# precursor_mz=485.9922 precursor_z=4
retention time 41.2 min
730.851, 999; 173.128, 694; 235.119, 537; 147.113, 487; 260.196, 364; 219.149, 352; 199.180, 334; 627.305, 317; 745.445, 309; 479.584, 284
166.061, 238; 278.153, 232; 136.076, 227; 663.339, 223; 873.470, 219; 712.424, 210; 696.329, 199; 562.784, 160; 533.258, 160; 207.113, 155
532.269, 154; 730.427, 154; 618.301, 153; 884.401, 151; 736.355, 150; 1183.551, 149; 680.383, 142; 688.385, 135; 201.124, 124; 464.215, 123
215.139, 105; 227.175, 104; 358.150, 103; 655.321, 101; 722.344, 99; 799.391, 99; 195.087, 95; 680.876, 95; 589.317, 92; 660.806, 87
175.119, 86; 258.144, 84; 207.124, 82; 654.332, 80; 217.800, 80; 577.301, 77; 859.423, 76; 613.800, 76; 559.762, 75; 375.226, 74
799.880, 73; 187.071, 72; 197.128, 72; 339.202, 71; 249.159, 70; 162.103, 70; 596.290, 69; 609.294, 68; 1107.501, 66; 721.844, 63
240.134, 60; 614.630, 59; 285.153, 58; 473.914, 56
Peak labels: 147.113 is y1+, 278.153 is y2+, 464.215 is y4+, 577.301 is y5+, 730.851 is y13++, 533.258 is y14+++, 614.630 is y16+++, 721.844 is y13-H2O++, 722.344 is y13-NH3++, 219.149 is a2+, 627.305 is int. PNRMQ
Possible identities:
* VFPHPNRMQAGEIGEMK	99%
Chemical formula: C84H133N25O24S2
Theoretical neutral mass: 1939.9397 Da
Error: +0.0 ppm
Matched intensity: 27%
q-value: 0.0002
Protein: Y-box-binding protein 3 (Ybx3, Q9JKB3)
Residues: 244-260
Observed mass: 1939.940 Da
Looks chimeric with: VGQVDVDIK, charge 2, m/z 486.77; its peaks: 260.196 is y2+, 285.153 is b3+, 375.226 is y3+, 589.317 is y5+, 688.385 is y6+, 873.470 is y8+

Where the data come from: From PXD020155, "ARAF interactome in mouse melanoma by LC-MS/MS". Species of origin: Mus musculus. Digestion enzyme: trypsin. Spectra were acquired by HCD fragmentation; the instrument was Q Exactive HF-X.